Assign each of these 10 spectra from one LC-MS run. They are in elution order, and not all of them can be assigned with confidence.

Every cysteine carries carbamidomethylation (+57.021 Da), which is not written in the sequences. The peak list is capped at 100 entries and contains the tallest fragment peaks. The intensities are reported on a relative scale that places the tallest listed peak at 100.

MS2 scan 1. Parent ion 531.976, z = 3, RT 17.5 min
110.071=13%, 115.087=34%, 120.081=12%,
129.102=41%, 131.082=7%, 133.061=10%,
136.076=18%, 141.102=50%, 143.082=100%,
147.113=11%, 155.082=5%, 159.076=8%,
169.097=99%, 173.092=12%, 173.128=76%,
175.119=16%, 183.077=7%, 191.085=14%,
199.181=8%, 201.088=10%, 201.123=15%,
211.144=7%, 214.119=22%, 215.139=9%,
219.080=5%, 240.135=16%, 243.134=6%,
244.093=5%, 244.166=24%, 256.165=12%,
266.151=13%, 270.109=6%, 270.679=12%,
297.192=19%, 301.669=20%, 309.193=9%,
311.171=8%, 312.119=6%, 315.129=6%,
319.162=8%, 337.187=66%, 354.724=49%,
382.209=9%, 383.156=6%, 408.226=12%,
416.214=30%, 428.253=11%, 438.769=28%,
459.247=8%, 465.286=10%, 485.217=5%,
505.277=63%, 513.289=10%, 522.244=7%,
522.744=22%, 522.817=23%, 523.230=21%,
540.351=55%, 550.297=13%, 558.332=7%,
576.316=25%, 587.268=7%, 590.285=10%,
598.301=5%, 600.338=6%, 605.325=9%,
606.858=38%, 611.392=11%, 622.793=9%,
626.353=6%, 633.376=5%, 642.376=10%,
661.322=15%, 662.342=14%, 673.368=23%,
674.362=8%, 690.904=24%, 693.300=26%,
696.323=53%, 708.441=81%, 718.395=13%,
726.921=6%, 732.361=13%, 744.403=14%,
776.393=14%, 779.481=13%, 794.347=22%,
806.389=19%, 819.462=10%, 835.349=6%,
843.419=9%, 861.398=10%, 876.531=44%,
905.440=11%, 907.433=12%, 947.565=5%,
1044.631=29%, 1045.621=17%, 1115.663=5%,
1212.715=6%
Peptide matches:
  AAAPAPAPAPAPAPAKPK (firm)
Molecular formula: C74H120N20O19
Intensity explained: 47%
Organism: Mus musculus
What each peak is: 115.087 [a_2], 129.102 [y_1-18], 143.082 [b_2], 147.113 [y_1], 214.119 [b_3], 240.135 [internal AAP], 244.166 [y_2], 266.151 [internal PAP], 270.679 [y_5^2+], 297.192 [internal PAK], 311.171 [b_4], 337.187 [internal APAP], 354.724 [y_7^2+], 382.209 [b_5], 438.769 [y_9^2+], 505.277 [internal PAPAPA], 522.817 [y_11^2+], 540.351 [y_5], 550.297 [b_7], 558.332 [y_12^2+], 606.858 [y_13^2+], 611.392 [y_6], 642.376 [y_14^2+], 690.904 [y_15^2+], 708.441 [y_7], 718.395 [b_9], 779.481 [y_8], 876.531 [y_9], 947.565 [y_10], 1044.631 [y_11], 1115.663 [y_12], 1212.715 [y_13]

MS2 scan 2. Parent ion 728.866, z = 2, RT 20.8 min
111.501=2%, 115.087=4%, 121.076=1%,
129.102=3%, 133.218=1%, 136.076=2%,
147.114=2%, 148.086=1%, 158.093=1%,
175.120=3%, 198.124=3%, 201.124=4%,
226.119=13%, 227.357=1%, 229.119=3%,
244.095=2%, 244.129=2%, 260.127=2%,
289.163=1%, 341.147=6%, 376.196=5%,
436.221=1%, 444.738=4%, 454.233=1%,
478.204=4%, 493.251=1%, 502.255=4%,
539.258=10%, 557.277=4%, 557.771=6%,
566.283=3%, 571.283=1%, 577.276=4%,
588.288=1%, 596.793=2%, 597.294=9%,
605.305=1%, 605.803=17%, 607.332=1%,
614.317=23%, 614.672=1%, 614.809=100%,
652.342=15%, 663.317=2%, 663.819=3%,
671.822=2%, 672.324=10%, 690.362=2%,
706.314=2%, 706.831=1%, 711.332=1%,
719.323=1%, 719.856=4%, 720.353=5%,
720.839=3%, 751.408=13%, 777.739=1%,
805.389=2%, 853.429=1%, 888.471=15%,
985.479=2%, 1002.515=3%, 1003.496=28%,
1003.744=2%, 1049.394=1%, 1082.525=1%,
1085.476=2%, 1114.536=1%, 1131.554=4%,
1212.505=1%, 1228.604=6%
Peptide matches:
  LDPQN[Deamidated]HVLYSNR (firm)
Molecular formula: C63H97N19O21
Intensity explained: 79%
Organism: Mus musculus
What each peak is: 136.076 [immonium Y], 158.093 [y_1-17], 175.120 [y_1], 198.124 [internal PQ-28], 201.124 [a_2], 226.119 [internal PQ], 229.119 [b_2], 244.095 [internal QN[Deamidated]], 289.163 [y_2], 341.147 [internal DPQ], 376.196 [y_3], 436.221 [b_4-18], 444.738 [y_7^2+], 454.233 [b_4], 478.204 [internal PQN[Deamidated]H], 493.251 [y_8-18^2+], 502.255 [y_8^2+], 539.258 [y_4], 557.277 [y_9-18^2+], 557.771 [y_9-17^2+], 566.283 [y_9^2+], 577.276 [internal PQN[Deamidated]HV], 605.803 [y_10-18^2+], 614.809 [y_10^2+], 652.342 [y_5], 663.317 [y_11-18^2+], 663.819 [y_11-17^2+], 672.324 [y_11^2+], 690.362 [internal PQN[Deamidated]HVL], 706.314 [b_6], 719.856 [precursor-18^2+], 720.353 [precursor-17^2+], 751.408 [y_6], 805.389 [b_7], 888.471 [y_7], 985.479 [y_8-18], 1003.496 [y_8], 1114.536 [y_9-17], 1131.554 [y_9], 1228.604 [y_10]

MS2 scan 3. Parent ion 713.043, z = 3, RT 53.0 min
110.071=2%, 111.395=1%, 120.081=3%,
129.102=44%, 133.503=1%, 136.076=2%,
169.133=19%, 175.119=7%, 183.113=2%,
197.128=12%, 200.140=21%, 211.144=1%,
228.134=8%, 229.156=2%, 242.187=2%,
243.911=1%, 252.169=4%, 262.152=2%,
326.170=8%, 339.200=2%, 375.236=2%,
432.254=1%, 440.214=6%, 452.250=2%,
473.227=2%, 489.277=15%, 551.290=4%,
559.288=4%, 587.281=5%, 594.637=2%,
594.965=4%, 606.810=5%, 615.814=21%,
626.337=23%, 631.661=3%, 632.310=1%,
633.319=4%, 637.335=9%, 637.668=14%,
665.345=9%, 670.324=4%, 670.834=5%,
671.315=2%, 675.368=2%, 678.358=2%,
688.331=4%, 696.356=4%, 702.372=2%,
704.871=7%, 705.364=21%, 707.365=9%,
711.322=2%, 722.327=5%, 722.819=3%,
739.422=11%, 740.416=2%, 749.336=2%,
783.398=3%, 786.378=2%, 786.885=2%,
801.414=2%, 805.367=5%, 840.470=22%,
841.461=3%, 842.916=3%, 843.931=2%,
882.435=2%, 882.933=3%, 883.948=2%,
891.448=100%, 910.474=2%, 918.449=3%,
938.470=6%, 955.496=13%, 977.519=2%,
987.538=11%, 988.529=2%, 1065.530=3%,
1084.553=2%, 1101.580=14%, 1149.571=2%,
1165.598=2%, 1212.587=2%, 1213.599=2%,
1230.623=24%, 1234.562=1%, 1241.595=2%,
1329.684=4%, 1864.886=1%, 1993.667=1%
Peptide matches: not identified

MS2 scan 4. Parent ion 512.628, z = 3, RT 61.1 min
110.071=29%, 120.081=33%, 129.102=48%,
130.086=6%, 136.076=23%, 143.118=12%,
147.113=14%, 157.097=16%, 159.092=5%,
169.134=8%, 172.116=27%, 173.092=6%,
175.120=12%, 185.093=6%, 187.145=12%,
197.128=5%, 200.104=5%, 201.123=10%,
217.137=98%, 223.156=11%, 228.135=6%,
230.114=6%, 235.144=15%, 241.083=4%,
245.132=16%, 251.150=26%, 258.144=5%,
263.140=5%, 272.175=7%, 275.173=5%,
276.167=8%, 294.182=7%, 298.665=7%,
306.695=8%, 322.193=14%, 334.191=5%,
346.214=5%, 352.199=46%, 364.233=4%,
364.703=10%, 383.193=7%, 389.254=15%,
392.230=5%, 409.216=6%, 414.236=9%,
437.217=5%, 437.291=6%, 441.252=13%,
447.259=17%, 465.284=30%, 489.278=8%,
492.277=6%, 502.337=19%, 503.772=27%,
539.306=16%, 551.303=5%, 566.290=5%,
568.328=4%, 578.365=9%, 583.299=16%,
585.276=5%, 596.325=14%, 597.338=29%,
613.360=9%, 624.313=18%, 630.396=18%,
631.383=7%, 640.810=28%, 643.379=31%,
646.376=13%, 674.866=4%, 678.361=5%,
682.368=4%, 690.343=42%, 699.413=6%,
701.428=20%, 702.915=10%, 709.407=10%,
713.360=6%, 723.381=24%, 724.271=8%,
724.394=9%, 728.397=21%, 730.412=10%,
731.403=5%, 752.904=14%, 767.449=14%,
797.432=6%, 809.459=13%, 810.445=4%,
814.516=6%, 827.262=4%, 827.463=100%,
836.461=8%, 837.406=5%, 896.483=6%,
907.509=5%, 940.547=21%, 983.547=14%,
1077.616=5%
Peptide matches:
  MITIHLPSPVTAQK (firm)
Molecular formula: C69H118N18O19S
Intensity explained: 44%
Organism: Mus musculus
What each peak is: 110.071 [immonium H], 129.102 [y_1-18], 130.086 [y_1-17], 147.113 [y_1], 217.137 [a_2], 245.132 [b_2], 258.144 [y_2-17], 275.173 [y_2], 298.665 [b_5^2+], 322.193 [y_6^2+], 334.191 [internal TIH-18], 346.214 [y_3], 352.199 [internal TIH], 364.233 [internal IHL], 414.236 [y_8^2+], 441.252 [b_4-18], 447.259 [y_4], 465.284 [internal ITIH], 539.306 [y_10^2+], 568.328 [a_5], 596.325 [b_5], 643.379 [y_6], 646.376 [y_12^2+], 702.915 [y_13^2+], 709.407 [b_6], 730.412 [y_7], 809.459 [y_8-18], 810.445 [y_8-17], 827.463 [y_8], 940.547 [y_9], 1077.616 [y_10]

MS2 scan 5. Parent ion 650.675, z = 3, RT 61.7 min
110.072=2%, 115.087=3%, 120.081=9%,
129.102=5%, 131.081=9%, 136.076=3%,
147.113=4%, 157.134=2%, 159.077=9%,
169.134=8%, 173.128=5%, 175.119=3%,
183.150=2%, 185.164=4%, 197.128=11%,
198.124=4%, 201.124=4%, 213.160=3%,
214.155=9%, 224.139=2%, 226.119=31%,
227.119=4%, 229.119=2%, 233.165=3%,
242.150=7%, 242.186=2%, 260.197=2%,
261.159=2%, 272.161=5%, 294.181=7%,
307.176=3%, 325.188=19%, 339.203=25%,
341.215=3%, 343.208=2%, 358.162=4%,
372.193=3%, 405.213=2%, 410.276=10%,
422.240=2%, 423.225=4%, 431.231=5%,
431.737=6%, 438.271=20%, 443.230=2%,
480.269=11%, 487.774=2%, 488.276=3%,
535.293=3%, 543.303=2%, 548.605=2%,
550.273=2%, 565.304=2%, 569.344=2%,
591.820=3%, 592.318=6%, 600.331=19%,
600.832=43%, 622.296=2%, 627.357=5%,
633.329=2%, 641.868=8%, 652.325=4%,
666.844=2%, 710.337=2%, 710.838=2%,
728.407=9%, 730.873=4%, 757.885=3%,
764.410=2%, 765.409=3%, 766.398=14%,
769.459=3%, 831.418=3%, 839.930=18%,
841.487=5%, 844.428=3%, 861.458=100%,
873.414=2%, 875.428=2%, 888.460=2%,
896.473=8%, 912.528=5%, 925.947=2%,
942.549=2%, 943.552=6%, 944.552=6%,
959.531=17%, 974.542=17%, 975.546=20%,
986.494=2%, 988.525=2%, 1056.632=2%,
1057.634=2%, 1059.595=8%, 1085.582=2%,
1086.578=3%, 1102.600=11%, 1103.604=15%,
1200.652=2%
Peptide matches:
  SALFAQINQGESITHALK with a sodium ion in place of a proton (+21.982 Da); the site is not settled (tentative)
What each peak is: 110.072 [immonium H], 120.081 [immonium F], 129.102 [y_1-18], 131.081 [a_2], 147.113 [y_1], 159.077 [b_2], 242.186 [y_2-18], 260.197 [y_2], 272.161 [b_3], 569.344 [y_5], 666.844 [y_12^2+], 730.873 [y_13^2+], 757.885 [y_14-17^2+], 766.398 [y_14^2+], 769.459 [y_7], 831.418 [y_15-17^2+], 839.930 [y_15^2+], 896.473 [y_16^2+]

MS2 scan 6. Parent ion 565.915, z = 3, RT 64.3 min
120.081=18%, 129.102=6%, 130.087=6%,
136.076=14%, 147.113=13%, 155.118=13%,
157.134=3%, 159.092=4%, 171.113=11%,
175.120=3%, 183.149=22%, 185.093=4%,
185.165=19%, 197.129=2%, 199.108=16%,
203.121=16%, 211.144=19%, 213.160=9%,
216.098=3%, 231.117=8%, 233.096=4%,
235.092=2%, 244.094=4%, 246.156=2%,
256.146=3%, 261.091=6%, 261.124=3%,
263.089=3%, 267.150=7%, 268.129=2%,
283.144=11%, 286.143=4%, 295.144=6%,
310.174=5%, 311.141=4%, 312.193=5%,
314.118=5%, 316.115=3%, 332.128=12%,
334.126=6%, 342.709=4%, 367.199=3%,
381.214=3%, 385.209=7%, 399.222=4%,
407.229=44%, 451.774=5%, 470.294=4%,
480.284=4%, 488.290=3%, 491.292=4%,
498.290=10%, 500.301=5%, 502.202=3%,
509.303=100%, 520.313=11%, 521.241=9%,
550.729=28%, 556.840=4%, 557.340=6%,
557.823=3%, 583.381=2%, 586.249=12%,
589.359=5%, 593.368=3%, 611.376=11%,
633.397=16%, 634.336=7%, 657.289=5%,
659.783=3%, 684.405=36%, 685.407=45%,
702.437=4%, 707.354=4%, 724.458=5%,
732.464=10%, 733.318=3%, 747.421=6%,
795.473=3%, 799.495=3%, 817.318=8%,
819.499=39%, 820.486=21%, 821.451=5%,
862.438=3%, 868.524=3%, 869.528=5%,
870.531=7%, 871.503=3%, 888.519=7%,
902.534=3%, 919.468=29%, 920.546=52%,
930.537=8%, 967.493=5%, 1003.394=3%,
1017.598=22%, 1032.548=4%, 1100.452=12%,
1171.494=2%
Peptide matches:
  VMFFAPWCGHCQR (good)
Molecular formula: C76H106N22O17S3
Intensity explained: 13%
Organism: Mus musculus
What each peak is: 120.081 [immonium F], 159.092 [immonium W], 175.120 [y_1], 203.121 [a_2], 231.117 [b_2], 502.202 [y_7^2+], 550.729 [y_8^2+], 586.249 [y_9^2+], 657.289 [y_5], 659.783 [y_10^2+], 733.318 [y_11^2+], 817.318 [y_6], 1003.394 [y_7], 1100.452 [y_8], 1171.494 [y_9]

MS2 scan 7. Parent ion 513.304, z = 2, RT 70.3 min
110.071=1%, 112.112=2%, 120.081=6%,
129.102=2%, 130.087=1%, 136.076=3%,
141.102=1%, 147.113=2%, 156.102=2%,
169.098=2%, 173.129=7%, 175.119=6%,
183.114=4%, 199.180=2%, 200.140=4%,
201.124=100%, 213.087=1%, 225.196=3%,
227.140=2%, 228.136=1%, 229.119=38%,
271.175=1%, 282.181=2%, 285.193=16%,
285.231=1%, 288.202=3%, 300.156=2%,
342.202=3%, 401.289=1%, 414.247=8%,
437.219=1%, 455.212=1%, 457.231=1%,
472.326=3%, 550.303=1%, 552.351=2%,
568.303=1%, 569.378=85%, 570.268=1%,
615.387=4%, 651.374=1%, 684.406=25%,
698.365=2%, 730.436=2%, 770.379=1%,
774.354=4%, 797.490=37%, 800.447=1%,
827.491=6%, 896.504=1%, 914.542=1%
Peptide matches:
  DIIDPAILR (tentative)
  DILDPALLR (speculative)
  DLLDPALLR (speculative)
These differ only by I and L, which have the same mass.
What each peak is, assuming the first: 141.102 [internal PA-28], 169.098 [internal PA], 175.119 [y_1], 201.124 [a_2], 213.087 [internal DP], 229.119 [b_2], 271.175 [y_2-17], 282.181 [internal PAI], 285.193 [y_5^2+], 288.202 [y_2], 342.202 [b_3], 401.289 [y_3], 457.231 [b_4], 472.326 [y_4], 552.351 [y_5-17], 569.378 [y_5], 684.406 [y_6], 797.490 [y_7]

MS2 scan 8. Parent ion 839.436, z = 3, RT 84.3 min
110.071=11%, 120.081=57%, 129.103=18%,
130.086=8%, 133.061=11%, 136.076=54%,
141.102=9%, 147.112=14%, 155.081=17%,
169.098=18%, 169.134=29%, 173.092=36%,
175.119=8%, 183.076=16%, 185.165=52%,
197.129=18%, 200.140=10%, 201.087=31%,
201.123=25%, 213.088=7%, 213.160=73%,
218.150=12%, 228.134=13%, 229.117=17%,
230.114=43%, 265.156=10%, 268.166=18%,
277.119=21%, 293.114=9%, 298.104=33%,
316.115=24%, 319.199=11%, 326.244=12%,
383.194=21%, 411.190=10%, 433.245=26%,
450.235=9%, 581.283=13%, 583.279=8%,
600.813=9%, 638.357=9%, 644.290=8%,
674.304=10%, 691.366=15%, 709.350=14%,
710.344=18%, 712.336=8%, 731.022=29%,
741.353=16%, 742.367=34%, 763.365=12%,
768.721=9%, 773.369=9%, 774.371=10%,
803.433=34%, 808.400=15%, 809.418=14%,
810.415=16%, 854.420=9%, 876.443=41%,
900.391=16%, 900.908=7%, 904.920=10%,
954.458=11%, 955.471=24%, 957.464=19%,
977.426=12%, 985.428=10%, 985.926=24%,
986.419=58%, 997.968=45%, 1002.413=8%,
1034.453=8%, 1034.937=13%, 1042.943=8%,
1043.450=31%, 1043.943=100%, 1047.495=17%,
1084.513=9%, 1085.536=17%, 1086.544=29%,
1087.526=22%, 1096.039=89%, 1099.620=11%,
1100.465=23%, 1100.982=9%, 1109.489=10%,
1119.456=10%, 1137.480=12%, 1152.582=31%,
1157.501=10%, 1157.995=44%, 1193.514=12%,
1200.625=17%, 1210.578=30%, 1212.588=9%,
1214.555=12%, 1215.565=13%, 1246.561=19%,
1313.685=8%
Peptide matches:
  VILPVSVDEYQVGQLYSVAEASK + a sodium ion in place of a proton (+21.982 Da) (site open) (tentative)
What each peak is: 129.103 [y_1-18], 130.086 [y_1-17], 136.076 [immonium Y], 147.112 [y_1], 185.165 [a_2], 213.160 [b_2], 326.244 [b_3], 691.366 [y_7], 731.022 [y_20^3+], 763.365 [y_14-17^2+], 768.721 [y_21^3+], 854.420 [y_8], 904.920 [y_16^2+], 954.458 [y_17^2+], 997.968 [y_18^2+], 1047.495 [y_19^2+], 1087.526 [y_20-17^2+], 1096.039 [y_20^2+], 1152.582 [y_11], 1200.625 [y_22-17^2+]

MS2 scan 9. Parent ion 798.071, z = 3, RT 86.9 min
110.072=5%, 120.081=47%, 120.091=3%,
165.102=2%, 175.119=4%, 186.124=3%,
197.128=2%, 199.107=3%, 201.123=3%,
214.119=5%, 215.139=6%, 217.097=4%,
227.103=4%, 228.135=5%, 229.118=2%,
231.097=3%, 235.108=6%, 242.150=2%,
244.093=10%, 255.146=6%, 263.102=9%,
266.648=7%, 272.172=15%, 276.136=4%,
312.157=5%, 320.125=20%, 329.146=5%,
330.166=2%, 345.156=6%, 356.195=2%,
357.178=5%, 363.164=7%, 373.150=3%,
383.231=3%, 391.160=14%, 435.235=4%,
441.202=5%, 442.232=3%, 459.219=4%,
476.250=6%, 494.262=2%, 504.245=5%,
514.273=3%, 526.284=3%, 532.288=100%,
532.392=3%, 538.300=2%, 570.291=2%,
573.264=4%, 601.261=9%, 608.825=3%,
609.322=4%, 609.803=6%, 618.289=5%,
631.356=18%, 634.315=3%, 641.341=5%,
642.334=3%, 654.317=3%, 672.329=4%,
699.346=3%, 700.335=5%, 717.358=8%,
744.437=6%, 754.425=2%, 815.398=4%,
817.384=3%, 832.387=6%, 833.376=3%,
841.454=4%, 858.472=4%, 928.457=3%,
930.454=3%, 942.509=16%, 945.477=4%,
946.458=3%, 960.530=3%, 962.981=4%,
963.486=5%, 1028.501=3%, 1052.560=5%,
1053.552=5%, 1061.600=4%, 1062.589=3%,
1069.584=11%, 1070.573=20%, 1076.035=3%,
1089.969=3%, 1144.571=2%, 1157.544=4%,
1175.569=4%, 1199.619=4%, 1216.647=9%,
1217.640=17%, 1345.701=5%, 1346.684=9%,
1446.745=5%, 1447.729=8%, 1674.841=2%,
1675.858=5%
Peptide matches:
  FDGALNVDLTEFQTN[Ammonia-loss]LVPYPR (fair)
What each peak is: 120.081 [immonium F], 175.119 [y_1], 186.124 [internal NV-28], 197.128 [internal VP], 201.123 [internal DL-28], 214.119 [internal NV], 215.139 [internal LT], 228.135 [internal LN], 229.118 [internal DL], 231.097 [internal TE], 235.108 [a_2], 242.150 [internal GAL], 244.093 [internal DGA], 255.146 [y_2-17], 263.102 [b_2], 266.648 [y_4^2+], 272.172 [y_2], 276.136 [internal FQ], 312.157 [internal TN[Ammonia-loss]L], 320.125 [b_3], 329.146 [internal NVD], 330.166 [internal DLT], 356.195 [internal GALN], 357.178 [internal DGAL], 363.164 [a_4], 373.150 [b_4-18], 391.160 [b_4], 435.235 [y_3], 442.232 [internal LNVD], 476.250 [a_5], 504.245 [b_5], 532.288 [y_4], 601.261 [b_6-17], 609.322 [y_10^2+], 618.289 [b_6], 631.356 [y_5], 699.346 [b_7-18], 700.335 [b_7-17], 717.358 [b_7], 744.437 [y_6], 832.387 [b_8], 841.454 [y_7], 928.457 [b_9-17], 942.509 [y_8], 945.477 [b_9], 1028.501 [b_10-18], 1052.560 [y_9-18], 1053.552 [y_9-17], 1070.573 [y_9], 1157.544 [b_11-18], 1175.569 [b_11], 1199.619 [y_10-18], 1217.640 [y_10], 1346.684 [y_11], 1447.729 [y_12], 1675.858 [y_14]

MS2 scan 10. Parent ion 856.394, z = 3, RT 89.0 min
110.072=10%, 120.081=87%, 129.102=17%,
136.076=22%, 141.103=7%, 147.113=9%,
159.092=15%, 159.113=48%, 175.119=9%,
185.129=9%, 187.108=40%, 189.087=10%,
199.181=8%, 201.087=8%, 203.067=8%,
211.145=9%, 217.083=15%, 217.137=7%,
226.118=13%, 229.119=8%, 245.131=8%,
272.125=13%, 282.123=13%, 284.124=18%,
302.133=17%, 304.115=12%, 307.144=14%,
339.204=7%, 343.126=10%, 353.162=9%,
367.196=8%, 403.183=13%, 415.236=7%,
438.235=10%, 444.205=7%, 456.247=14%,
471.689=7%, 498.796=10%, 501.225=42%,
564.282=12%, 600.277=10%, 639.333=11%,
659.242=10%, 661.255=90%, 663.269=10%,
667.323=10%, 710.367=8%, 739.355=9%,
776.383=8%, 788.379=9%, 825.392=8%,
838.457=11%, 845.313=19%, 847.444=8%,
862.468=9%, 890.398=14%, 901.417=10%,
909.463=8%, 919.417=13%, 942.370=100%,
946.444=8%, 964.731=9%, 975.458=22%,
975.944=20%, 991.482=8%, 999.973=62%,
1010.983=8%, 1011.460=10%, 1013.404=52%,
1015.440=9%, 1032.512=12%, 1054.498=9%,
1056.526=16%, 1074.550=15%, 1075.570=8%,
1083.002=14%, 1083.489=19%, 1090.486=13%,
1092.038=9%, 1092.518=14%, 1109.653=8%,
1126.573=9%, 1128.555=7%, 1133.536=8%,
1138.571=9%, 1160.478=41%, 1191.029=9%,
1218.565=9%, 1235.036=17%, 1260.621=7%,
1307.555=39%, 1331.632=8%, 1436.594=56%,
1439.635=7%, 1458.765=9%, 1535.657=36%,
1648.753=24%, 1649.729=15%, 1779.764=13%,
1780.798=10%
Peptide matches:
  VSDTGSAGLMLVE[Dehydrated]FFAP[Oxidation]WCGHCK (fair)
  VSDTGSAGLMLVE[Dehydrated]FFAPW[Oxidation]CGHCK (speculative)
Same sequence; the site is what is uncertain.
Organism: Mus musculus
What each peak is, assuming the first: 110.072 [immonium H], 120.081 [immonium F], 129.102 [y_1-18], 147.113 [y_1], 159.092 [immonium W], 159.113 [a_2], 187.108 [b_2], 189.087 [internal DT-28], 203.067 [internal SD], 217.083 [internal DT], 217.137 [internal LM-28], 245.131 [internal LM], 284.124 [b_3-18], 302.133 [b_3], 304.115 [internal SDT], 307.144 [y_2], 403.183 [b_4], 415.236 [internal GLML], 444.205 [y_3], 501.225 [y_4], 661.255 [y_5], 663.269 [y_10^2+], 788.379 [b_9], 890.398 [y_14^2+], 901.417 [b_10-18], 919.417 [b_10], 975.458 [y_16^2+], 1010.983 [y_17^2+], 1032.512 [b_11], 1054.498 [y_18^2+], 1083.002 [y_19^2+], 1133.536 [y_20^2+], 1191.029 [y_21^2+], 1436.594 [y_11], 1535.657 [y_12], 1648.753 [y_13], 1779.764 [y_14]

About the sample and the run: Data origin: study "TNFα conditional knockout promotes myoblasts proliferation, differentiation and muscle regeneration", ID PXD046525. Taxon: Mus musculus. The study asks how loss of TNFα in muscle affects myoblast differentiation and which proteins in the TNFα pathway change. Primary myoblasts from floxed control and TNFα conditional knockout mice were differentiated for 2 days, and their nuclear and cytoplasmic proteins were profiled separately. Conditions of this sample: material: primary myoblasts; genotype: floxed control (Tnf flox); time: 2 days differentiation; extract: cytoplasmic protein fraction. Digestion protease: trypsin. Spectra were acquired by HCD fragmentation; the instrument was Orbitrap Exploris 480.